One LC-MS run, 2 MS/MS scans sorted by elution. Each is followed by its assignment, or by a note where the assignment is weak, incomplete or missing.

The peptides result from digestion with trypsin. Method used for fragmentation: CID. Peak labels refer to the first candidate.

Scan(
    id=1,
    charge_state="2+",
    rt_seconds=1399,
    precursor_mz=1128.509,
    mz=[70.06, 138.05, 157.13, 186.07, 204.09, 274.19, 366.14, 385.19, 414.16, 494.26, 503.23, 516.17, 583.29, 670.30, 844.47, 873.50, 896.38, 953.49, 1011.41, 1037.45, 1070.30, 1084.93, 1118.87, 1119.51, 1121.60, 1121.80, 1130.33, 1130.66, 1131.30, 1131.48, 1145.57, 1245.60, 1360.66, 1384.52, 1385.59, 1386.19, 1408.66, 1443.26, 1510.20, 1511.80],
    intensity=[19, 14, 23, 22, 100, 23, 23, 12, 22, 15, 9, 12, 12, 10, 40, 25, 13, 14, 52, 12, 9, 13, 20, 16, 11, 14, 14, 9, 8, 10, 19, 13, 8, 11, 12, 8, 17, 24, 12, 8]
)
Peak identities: no ion series assigned
Putative peptide: none found

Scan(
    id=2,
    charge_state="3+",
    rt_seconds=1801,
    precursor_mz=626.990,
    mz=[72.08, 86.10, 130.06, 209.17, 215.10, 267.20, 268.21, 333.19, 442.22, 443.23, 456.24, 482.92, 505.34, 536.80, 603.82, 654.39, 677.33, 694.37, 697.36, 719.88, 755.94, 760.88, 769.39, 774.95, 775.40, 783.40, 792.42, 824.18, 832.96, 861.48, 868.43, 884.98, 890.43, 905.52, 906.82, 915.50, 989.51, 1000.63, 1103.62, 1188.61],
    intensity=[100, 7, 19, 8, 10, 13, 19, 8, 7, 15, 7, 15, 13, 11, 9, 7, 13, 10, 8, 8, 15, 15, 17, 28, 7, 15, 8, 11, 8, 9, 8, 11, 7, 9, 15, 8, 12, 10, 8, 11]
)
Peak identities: no ion series assigned
Putative peptide: no peptide assigned